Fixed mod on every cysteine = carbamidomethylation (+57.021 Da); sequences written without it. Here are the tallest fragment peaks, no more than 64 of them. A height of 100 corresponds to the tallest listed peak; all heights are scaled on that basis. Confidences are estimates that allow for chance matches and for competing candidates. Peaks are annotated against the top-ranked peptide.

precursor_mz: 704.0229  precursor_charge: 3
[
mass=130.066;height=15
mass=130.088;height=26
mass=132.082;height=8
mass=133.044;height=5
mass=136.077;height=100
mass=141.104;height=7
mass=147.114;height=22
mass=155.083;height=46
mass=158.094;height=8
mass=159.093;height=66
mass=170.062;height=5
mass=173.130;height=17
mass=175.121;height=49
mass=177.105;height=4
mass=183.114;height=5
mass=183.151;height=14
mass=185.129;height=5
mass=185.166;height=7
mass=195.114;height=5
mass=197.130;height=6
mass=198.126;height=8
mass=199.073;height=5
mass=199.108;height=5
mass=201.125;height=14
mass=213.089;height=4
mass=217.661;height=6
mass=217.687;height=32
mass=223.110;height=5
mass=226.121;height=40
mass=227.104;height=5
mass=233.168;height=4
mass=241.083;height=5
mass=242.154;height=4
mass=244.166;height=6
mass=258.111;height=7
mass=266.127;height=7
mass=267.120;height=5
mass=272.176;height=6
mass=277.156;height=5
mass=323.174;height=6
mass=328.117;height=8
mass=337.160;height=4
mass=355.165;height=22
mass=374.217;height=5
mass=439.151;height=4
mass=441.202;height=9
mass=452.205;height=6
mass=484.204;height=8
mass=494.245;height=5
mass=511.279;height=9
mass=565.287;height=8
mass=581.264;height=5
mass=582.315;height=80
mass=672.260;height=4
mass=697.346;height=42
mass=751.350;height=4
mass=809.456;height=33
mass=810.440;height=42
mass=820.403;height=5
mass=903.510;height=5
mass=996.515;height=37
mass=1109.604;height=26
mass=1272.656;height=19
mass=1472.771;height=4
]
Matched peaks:
y1 +R	175.121
y3 +QA	374.217
y4 +H	511.279
y5 +A	582.315
y6 +D	697.346
y7 +I	810.440
y8 +W	996.515
y9 +L	1109.604
y10 +Y	1272.656
y12 +SL	1472.771
b2 +GP	155.083
y1-NH3	158.094
y4-NH3	494.245
y5-NH3	565.287
b8-H2O	820.403
internal SL-CO	173.130
internal SL-H2O	183.114
internal PP	195.114
internal PQ-CO	198.126
internal SL	201.125
internal PQ	226.121
internal QE	258.111
internal HQ	266.127
internal LY	277.156
internal PPQ	323.174
internal PQE	355.165
internal PPQEE	581.264
imm. Y	136.077
imm. W	159.093
Call: GPPQEESLYLWIDAHQAR (prob. 99%)
Molecular formula: C95H140N26O29
Mass error: +9.0 ppm
Taxon: Homo sapiens
Order not fixed by the main ion series: G1-P2, P3-E6, S7-L8, Q16-A17

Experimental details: Species sampled: Homo sapiens. Sample details: material: aqueous humor; method: label-free shotgun LC-MS/MS, Q Exactive. Fragmentation technique: HCD.